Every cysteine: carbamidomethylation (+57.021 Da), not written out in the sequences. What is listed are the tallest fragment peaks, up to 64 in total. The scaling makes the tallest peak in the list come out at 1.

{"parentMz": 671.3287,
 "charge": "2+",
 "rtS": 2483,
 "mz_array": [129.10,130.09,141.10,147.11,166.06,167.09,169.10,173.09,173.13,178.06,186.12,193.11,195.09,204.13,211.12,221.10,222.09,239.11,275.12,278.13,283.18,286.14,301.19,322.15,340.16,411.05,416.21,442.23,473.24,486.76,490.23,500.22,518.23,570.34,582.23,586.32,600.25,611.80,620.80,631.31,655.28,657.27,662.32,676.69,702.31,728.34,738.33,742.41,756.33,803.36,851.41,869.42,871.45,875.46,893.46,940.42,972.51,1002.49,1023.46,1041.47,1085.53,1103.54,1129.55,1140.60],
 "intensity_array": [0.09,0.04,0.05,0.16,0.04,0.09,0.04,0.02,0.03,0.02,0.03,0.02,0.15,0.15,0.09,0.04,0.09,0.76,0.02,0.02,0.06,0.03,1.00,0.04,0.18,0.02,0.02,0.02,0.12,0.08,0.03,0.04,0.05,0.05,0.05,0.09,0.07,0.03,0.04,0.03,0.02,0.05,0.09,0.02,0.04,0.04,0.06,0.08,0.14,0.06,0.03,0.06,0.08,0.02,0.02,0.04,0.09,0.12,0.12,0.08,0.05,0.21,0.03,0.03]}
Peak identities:
| m/z | ion |
|---|---|
| 147.11 | y1 +K |
| 204.13 | y2 +G |
| 301.19 | y3 +P |
| 416.21 | y4 +D |
| 473.24 | y5 +G |
| 586.32 | y6 +I |
| 742.41 | y8 +GV |
| 871.45 | y9 +E |
| 1002.49 | y10 +M |
| 1103.54 | y11 +T |
| 620.80 | y12(2+) +H |
| 239.11 | b2 +TH |
| 340.16 | b3 +T |
| 600.25 | b5 +ME |
| 657.27 | b6 +G |
| 756.33 | b7 +V |
| 869.42 | b8 +I |
| 1041.47 | b10 +GD |
| 129.10 | y1-18 |
| 130.09 | y1-17 |
| 186.12 | y2-18 |
| 283.18 | y3-18 |
| 1085.53 | y11-18 |
| 611.80 | y12-18(2+) |
| 221.10 | b2-18 |
| 322.15 | b3-18 |
| 582.23 | b5-18 |
| 738.33 | b7-18 |
| 851.41 | b8-18 |
| 1023.46 | b10-18 |
| 211.12 | a2 |
| 728.34 | a7 |
| 662.32 | parent-18(2+) |
| 286.14 | internal EGV |
Candidates, best first: {"THTMEGVIGDPGK": "99%"}
Mods: none; Precursor error: +2.5 ppm; Share of listed intensity explained: 77%; Cleavages seen: 12 of 12; Protein match: Kinesin-like protein (LOC113504608, A0A7E5WR31); Location: 99-111; Order not fixed by the main ion series: none

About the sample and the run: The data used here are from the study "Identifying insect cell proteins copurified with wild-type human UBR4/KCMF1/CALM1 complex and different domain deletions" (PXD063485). Species: Trichoplusia ni. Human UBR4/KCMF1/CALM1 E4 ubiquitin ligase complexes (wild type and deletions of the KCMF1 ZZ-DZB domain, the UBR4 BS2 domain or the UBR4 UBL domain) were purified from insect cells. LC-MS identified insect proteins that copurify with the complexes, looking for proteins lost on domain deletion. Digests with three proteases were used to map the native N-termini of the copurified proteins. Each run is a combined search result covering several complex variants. Sample details: strain: High Five cells; material: purified recombinant human UBR4/KCMF1/CALM1 complex with copurified insect proteins; extract: HisTrap affinity and size-exclusion purification. Digested with trypsin. The peptide ions were fragmented by HCD; the mass spectrometer was Orbitrap Exploris 480.